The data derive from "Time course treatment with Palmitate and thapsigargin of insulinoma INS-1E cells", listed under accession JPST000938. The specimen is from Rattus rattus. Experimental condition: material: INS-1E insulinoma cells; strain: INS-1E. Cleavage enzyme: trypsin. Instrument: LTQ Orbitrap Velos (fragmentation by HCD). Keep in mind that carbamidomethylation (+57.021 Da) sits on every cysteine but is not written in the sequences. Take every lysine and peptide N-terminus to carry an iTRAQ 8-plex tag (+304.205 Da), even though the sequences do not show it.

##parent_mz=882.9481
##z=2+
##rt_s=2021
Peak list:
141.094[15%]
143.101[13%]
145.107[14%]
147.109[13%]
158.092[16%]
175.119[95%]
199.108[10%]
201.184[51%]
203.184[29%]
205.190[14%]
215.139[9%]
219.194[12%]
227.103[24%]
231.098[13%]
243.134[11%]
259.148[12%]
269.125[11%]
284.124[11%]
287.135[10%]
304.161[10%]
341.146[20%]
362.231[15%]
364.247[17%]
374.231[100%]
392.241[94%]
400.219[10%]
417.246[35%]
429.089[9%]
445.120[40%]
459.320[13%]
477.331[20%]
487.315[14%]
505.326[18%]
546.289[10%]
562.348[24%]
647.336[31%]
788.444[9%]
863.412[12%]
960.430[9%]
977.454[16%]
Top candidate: SLGPENSETELER
Certainty: confident
Modifications: only the fixed ones
Formula: C66[13C]7H121N20[15N]O29
Calculated mass: 1763.8844 Da
Backbone bonds with an ion: 10 of 12
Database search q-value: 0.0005
Precursor neutral mass: 1763.882 Da
Order taken from the database: P4-E5, S7-E8
Annotated peaks:
158.092 y1-NH3
175.119 y1
199.108 internal PE-CO
215.139 internal EL-CO
227.103 internal PE
231.098 internal ET
243.134 internal EL
284.124 internal GPE
287.135 y2-NH3
304.161 y2
341.146 internal PEN
364.247 a1
392.241 b1
400.219 y3-NH3
417.246 y3
477.331 a2
487.315 b2-H2O
505.326 b2
546.289 y4
562.348 b3
647.336 y5
788.444 b5
863.412 y7
960.430 y8-NH3
977.454 y8